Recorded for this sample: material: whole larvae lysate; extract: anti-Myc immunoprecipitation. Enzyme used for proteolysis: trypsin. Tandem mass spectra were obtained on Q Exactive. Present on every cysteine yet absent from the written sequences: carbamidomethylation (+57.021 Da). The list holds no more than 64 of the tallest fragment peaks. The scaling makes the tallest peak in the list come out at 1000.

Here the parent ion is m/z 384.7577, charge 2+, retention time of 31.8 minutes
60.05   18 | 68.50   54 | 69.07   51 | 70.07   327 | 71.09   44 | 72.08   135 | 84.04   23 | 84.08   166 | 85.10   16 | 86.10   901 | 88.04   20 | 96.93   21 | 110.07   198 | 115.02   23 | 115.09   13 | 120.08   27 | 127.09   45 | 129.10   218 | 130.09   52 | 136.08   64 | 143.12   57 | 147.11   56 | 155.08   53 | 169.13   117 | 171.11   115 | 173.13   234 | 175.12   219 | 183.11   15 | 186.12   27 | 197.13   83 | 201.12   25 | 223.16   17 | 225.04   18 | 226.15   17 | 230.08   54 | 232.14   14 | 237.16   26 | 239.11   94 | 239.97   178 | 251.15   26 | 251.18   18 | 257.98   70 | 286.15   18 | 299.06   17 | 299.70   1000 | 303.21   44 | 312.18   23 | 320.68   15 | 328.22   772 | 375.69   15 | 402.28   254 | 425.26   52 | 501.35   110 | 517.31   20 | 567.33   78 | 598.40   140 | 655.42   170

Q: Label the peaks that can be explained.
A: imm(P) 70.07 | imm(V) 72.08 | imm(K-NH3) 84.08 | imm(L/I) 86.10 | internal GP-CO 127.09 | a2 143.12 | internal GP 155.08 | internal PV-CO 169.13 | b2 171.11 | y1 175.12 | internal PV 197.13 | y4++ 251.18 | y5++ 299.70 | y2 303.21 | y6++ 328.22 | y3 402.28 | y4 501.35 | y5 598.40 | y6 655.42

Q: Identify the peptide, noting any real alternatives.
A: IGPVVKR
Conf.: secure, 99%

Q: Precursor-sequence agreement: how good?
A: Referenced to the computed m/z of 384.7582, the error is -1.2 ppm.

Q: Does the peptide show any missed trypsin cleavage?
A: The missed-cleavage count is 1, with no cut after K6.

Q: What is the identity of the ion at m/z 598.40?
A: m/z 598.40 is y5: the last 5 residues (PVVKR), charge 1+.

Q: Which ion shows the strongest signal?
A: m/z 299.70, ion y5++, the last 5 residues (PVVKR), charge 2+.